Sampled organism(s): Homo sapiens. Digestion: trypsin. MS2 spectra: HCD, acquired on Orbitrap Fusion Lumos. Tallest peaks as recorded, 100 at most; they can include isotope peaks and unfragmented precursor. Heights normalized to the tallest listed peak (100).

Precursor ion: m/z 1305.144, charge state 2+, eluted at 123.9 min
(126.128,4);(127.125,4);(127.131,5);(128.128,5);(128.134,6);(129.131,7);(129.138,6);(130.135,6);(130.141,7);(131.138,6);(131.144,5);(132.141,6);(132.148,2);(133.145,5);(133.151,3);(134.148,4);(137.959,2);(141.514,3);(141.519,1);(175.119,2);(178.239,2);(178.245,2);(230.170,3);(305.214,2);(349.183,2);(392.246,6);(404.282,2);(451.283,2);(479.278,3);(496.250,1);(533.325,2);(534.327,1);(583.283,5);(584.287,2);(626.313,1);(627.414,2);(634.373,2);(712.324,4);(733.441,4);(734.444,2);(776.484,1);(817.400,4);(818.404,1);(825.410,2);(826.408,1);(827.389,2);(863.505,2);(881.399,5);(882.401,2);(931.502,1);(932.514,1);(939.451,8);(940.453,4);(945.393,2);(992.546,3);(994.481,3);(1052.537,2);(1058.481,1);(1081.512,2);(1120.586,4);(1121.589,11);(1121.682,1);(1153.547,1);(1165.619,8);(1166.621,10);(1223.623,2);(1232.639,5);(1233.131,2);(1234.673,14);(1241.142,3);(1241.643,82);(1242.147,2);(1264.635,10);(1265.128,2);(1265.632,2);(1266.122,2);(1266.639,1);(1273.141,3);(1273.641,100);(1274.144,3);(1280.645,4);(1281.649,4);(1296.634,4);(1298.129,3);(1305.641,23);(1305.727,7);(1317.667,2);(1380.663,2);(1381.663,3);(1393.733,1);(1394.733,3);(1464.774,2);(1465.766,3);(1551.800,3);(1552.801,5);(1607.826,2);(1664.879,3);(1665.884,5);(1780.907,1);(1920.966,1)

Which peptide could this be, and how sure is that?
[TMTpro]-SSM[Oxidation]GM[Oxidation]DISAIDLINIESFSSR 0.99

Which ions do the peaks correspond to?
reporter = 126.128; reporter = 127.125; reporter = 127.131; reporter = 128.128; reporter = 128.134; reporter = 129.131; reporter = 129.138; reporter = 130.135; reporter = 130.141; reporter = 131.138; reporter = 131.144; reporter = 132.141; reporter = 132.148; reporter = 133.145; reporter = 133.151; reporter = 134.148; y(1) = 175.119; tag ion = 305.214; y(3) = 349.183; b(1) = 392.246; a(2) = 451.283; b(2) = 479.278; y(4) = 496.250; y(5) = 583.283; y(5) isotope = 584.287; b(3) = 626.313; y(6) = 712.324; y(7) = 825.410; y(7) isotope = 826.408; b(6)-CH4SO = 881.399; b(6)-CH4SO isotope = 882.401; y(8) = 939.451; y(8) isotope = 940.453; b(6) = 945.393; b(7)-CH4SO = 994.481; y(9) = 1052.537; b(7) = 1058.481; b(8)-CH4SO = 1081.512; y(10) = 1165.619; y(10) isotope = 1166.621; b(10)-CH4SO = 1265.632; b(10)-CH4SO isotope = 1266.639; prec-CH4SO^2+ = 1273.141; y(11) = 1280.645; y(11) isotope = 1281.649; prec-NH3^2+ = 1296.634; b(11)-CH4SO = 1380.663; b(11)-CH4SO isotope = 1381.663; y(12) = 1393.733; y(13) = 1464.774; y(13) isotope = 1465.766; y(14) = 1551.800; y(14) isotope = 1552.801; y(15) = 1664.879; y(15) isotope = 1665.884

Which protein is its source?
Nucleolar protein 56 (NOP56, O00567), residues 250 to 270.

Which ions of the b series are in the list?
b1, b2, b3, b6 and b7.

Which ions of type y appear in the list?
y1, y3, y4, y5, y6, y7, y8, y9, y10, y11, y12, y13, y14 and y15.

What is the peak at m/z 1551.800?
Peak at m/z 1551.800, assigned y(14): the last 14 residues (SAIDLINIESFSSR), charge 1+.